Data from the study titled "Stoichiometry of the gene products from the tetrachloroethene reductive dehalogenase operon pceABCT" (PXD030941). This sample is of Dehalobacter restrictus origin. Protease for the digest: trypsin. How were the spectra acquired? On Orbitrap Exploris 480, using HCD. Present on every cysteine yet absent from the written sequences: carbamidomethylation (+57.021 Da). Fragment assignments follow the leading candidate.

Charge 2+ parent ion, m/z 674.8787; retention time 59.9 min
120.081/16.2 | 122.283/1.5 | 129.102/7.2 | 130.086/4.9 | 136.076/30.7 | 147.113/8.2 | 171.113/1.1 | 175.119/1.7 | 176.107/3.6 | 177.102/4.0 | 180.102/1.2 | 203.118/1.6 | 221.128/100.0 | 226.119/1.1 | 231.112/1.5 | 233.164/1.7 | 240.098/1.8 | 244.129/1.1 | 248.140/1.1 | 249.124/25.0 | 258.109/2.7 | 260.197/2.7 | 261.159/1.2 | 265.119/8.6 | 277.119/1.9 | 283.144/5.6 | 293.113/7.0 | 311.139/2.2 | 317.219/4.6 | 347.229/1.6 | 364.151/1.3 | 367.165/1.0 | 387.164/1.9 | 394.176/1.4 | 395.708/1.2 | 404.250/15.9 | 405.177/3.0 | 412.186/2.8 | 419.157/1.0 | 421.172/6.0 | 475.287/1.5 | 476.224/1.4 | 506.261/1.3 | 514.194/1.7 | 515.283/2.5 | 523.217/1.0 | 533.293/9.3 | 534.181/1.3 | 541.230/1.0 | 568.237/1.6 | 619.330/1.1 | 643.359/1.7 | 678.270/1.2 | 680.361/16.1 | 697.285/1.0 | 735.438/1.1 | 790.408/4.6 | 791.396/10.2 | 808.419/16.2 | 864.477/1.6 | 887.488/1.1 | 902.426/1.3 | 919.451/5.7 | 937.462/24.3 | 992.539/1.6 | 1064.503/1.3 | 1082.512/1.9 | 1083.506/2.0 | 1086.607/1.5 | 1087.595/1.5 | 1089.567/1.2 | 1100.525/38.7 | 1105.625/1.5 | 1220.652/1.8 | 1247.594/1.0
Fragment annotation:
  120.081 imm. F
  147.113 y1
  129.102 y1-H2O
  130.086 y1-NH3
  260.197 y2
  1220.652 y10
  864.477 y7
  347.229 y3
  992.539 y8
  475.287 y4
  1105.625 y9
  1089.567 b9
  735.438 y6
  244.129 b2
  226.119 b2-H2O
Top candidate: KDIQEFIQSIK
Confidence: good, 90%
Alternatives: none in contention
Modified residues: none
Formula: C61H101N15O19
Calculated monoisotopic mass: 1347.7398 Da
Error: +2.2 ppm
Bond coverage: 9 of 10
Protein match: PqqD family peptide modification chaperone (GQ588_09900, A0A857DKK4)
Position in protein: 71-81
Observed mass: 1347.743 Da
Another precursor seems to contribute: TFYEQFESGLK [z=2] - b2 249.124, y3 317.219, y4 404.250, b3 412.186, y5 533.293, b4 541.230, y6 680.361, y7 808.419, y8 937.462, y9 1100.525, y10 1247.594